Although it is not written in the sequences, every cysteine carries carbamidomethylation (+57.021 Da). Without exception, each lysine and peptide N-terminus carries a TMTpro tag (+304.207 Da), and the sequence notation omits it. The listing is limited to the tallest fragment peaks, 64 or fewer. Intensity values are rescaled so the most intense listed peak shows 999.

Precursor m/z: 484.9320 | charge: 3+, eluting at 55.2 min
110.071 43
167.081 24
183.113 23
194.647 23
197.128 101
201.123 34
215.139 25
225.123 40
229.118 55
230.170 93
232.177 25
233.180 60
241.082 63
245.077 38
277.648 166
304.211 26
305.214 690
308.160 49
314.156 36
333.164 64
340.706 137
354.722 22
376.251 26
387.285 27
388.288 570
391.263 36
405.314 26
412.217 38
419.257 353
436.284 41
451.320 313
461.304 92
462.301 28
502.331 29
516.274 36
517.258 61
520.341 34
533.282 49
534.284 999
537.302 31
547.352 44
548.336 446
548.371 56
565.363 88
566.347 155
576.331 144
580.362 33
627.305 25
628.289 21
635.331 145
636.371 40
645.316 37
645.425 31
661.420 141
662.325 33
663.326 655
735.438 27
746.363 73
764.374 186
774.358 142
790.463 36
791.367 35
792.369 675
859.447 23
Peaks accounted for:
internal DE: 245.08
intact tag: 305.21
a1: 391.26
b1: 419.26
y1: 451.32
b2-H2O: 516.27
b2-NH3: 517.26
b2: 534.28
y2: 548.34
a3: 635.33
b3-H2O: 645.32
y3: 661.42
b3: 663.33
a4: 764.37
b4-H2O: 774.36
y4: 790.46
b4: 792.37
Sequences that fit: {"NDEELN(-17.03)K": "65%"}
Observed mass: 1451.774 Da

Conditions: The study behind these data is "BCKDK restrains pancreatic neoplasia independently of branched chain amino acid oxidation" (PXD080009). The sample derives from Mus musculus. Recorded for this sample: material: pancreas tissue; extract: phosphopeptide enrichment (Fe-NTA). Digestion of the proteins employed trypsin. Spectra from Orbitrap Fusion Lumos, fragmentation method HCD.